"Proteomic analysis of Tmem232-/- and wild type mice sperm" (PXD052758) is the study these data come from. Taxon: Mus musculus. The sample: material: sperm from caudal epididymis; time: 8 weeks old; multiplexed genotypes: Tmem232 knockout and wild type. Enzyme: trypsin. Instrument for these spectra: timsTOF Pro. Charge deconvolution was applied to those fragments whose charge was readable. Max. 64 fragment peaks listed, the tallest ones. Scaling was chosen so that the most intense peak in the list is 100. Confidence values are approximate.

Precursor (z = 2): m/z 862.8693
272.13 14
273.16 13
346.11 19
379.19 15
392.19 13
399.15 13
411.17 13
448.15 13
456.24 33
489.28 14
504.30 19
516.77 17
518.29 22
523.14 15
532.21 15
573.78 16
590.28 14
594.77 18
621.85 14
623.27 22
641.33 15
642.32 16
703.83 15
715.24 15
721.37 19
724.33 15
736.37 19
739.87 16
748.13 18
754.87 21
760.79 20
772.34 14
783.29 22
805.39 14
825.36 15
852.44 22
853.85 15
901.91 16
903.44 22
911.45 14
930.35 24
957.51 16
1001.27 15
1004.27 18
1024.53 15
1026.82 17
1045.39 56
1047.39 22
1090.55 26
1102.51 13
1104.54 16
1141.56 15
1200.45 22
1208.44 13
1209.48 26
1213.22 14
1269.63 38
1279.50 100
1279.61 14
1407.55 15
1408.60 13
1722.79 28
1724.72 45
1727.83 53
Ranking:
1. GLFQAYDFC[+57.0215]C[+57.0215]ANMK (secure, 99%)
Calculated monoisotopic mass: 1723.7157 Da | Intensity explained: 26% | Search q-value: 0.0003 | Organism: Mus musculus | Observed mass: 1723.724 Da | Stretches of unproven order: G1-F3, C10-A11, N12-K14
Fragment annotation: y3 = 392.19 | y5 = 623.27 | y6 = 783.29 | y7 = 930.35 | y8 = 1045.39 | y9 = 1208.44 | y10 = 1279.50 | y11 = 1407.55 | y13-H2O++ = 825.36 | precursor-H2O++ = 853.85 | precursor = 1724.72